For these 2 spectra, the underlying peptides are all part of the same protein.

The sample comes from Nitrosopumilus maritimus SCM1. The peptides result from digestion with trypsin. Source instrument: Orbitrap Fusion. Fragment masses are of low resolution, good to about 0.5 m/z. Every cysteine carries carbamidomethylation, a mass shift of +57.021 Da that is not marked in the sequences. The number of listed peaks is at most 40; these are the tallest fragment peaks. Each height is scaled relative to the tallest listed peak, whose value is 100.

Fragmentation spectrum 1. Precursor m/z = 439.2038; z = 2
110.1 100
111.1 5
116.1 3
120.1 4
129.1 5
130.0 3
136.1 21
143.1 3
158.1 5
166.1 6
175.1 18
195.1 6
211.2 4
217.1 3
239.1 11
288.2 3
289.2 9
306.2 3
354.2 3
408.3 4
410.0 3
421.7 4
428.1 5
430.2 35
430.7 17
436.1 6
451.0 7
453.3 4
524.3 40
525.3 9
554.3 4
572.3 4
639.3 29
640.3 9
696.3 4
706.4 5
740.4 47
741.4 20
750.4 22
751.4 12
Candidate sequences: {"HTDAFMR": "very high, 99%"}
Annotation:
175.1: y1
306.2: y2
453.3: y3
524.3: y4
639.3: y5
740.4: y6
239.1: b2
354.2: b3
572.3: b5
158.1: y1-NH3
288.2: y2-H2O
289.2: y2-NH3
554.3: b5-H2O
211.2: a2
430.2: prec-H2O^2+
120.1: immonium F
525.3: y4 M+1
640.3: y5 M+1
741.4: y6 M+1

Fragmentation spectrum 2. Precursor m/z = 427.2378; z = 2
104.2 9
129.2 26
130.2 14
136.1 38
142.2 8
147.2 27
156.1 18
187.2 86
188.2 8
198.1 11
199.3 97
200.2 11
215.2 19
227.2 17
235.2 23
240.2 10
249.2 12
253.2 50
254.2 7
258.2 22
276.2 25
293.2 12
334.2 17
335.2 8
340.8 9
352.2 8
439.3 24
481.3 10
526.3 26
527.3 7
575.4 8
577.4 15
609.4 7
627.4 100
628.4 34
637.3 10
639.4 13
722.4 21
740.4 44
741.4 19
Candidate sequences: {"LLTSYEK": "very high, 99%"}
Annotation:
147.2: y1
276.2: y2
439.3: y3
526.3: y4
627.4: y5
740.4: y6
227.2: b2
129.2: y1-H2O
258.2: y2-H2O
609.4: y5-H2O
722.4: y6-H2O
199.3: a2
136.1: immonium Y
527.3: y4 M+1
628.4: y5 M+1
741.4: y6 M+1

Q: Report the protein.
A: Aminopeptidase (Nmar_0957, A9A2E2).

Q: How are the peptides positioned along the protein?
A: LLTSYEK (225-231), HTDAFMR (625-631).

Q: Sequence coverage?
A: 14/830 residues (2%).